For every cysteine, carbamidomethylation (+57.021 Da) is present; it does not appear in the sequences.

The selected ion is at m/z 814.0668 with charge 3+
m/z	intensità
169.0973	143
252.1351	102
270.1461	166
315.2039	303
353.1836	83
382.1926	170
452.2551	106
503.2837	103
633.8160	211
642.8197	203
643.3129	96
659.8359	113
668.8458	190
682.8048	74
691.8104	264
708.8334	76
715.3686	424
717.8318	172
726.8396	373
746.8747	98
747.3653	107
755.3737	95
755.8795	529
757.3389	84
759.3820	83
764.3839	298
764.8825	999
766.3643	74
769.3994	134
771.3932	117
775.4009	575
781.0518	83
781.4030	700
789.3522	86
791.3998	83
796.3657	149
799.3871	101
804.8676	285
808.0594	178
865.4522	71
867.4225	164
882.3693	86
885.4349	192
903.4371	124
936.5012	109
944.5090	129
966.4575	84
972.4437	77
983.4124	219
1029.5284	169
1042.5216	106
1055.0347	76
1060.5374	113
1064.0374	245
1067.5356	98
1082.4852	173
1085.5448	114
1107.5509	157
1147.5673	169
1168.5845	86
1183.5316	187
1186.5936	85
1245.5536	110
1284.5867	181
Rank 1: KSS(+79.97)ADSTSARPSQIPTPVSTNTK [leaning, 70%]; KS(+79.97)SADSTSARPSQIPTPVSTNTK [doubtful, 10%]
Ion assignments (best match): prec-H3PO4+++ at 781.4030; y21-H3PO4++ at 1064.0374; prec-H2O+++ at 808.0594; y20++ at 1029.5284; y22-H3PO4++ at 1107.5509; y9 at 944.5090; y18++ at 936.5012; b13-H3PO4++ at 643.3129

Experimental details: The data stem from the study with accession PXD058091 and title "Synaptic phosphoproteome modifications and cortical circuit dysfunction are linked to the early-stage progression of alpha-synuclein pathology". Sample from Mus musculus. Conditions of this sample: strain: C57; material: sensorimotor cortex homogenate; treatment: alpha-synuclein preformed fibrils; time: 3 months post-injection; extract: phosphopeptide enrichment (PolyMAC). The peptides come from proteins digested with trypsin. Instrument: Orbitrap Fusion Lumos; fragmentation: HCD.